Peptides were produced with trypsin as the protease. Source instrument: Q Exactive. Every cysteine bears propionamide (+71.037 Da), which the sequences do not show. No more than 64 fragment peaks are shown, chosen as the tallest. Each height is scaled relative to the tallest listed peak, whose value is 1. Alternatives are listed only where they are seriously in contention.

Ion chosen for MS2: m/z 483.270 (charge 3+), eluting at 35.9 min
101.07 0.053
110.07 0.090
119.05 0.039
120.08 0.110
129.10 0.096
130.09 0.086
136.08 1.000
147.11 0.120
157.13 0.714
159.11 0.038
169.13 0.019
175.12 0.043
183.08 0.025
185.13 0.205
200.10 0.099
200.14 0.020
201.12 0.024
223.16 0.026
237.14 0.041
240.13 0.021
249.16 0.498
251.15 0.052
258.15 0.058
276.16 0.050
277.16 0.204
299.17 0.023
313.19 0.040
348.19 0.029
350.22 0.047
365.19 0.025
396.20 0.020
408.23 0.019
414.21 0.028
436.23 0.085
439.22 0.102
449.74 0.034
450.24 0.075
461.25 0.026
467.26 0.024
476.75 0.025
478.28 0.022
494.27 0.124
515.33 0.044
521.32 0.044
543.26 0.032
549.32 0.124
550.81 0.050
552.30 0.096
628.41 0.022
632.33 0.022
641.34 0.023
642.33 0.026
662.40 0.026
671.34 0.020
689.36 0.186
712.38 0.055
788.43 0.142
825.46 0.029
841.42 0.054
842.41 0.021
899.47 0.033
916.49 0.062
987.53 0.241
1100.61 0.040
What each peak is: 101.07 is imm. Q, 110.07 is imm. H, 129.10 is y1-H2O, 130.09 is y1-NH3, 136.08 is imm. Y, 147.11 is y1, 157.13 is a2, 185.13 is b2, 200.10 is int. AQ, 223.16 is int. HL-CO, 237.14 is int. VH, 249.16 is int. LY-CO, 251.15 is int. HL, 258.15 is y2-H2O, 276.16 is y2, 277.16 is int. LY, 299.17 is int. AQV, 313.19 is int. LAQ, 348.19 is b3, 350.22 is int. VHL, 414.21 is int. HLY, 436.23 is int. AQVH, 439.22 is y3, 449.74 is y7-H2O^2+, 450.24 is y7-NH3^2+, 478.28 is int. QVHL, 494.27 is y8^2+, 543.26 is int. HLYE, 550.81 is y9^2+, 552.30 is y4, 689.36 is y5, 788.43 is y6, 899.47 is y7-NH3, 916.49 is y7, 987.53 is y8, 1100.61 is y9
Putative peptide: ALYLAQVHLYEK
Estimated probability: 0.99
Chemical formula: C69H106N16O18; Calculated mass: 1446.7871 Da; Explained intensity: 83%; Backbone bonds with an ion: 10 of 11; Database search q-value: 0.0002; From protein: Legume lectin domain-containing protein (PIB30_001924, A0ABU6Y057); Neutral mass: 1446.788 Da; Stretches of unproven order: A1-L2